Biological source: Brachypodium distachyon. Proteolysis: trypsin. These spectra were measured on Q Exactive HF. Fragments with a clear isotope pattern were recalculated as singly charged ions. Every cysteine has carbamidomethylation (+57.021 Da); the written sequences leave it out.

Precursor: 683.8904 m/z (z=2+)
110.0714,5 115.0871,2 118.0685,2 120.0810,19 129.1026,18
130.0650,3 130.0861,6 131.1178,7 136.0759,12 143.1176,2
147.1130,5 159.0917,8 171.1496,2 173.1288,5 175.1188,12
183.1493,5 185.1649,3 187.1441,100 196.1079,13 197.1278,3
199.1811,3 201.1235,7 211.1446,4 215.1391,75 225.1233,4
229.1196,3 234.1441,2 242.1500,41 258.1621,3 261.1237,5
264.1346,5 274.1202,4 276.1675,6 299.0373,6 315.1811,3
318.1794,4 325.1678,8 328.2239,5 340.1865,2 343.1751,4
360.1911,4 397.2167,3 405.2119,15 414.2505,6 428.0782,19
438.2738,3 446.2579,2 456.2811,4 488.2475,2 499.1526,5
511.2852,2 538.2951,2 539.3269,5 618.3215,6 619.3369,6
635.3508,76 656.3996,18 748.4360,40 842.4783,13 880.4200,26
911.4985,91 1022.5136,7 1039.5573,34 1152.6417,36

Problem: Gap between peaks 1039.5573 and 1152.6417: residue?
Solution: Spacing 113.0844 -> leucine or isoleucine (L/I), residue mass 113.0841.

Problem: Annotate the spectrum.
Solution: 175.1188 y1 | 276.1675 y2 | 538.2951 y4 | 635.3508 y5 | 318.1794 y5++ | 748.4360 y6 | 911.4985 y7 | 1039.5573 y8 | 1152.6417 y9 | 215.1391 b2 | 328.2239 b3 | 456.2811 b4 | 618.3215 y5-NH3 | 197.1278 b2-H2O | 438.2738 b4-H2O | 187.1441 a2 | 173.1288 int VT-CO | 183.1493 int LP-CO | 201.1235 int VT | 211.1446 int LP | 242.1500 int IQ | 261.1237 int PY | 360.1911 int PYV | 405.2119 int IQY | 136.0759 immonium Y

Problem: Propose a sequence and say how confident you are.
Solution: TIIQYLPYVTR (confidence 0.99)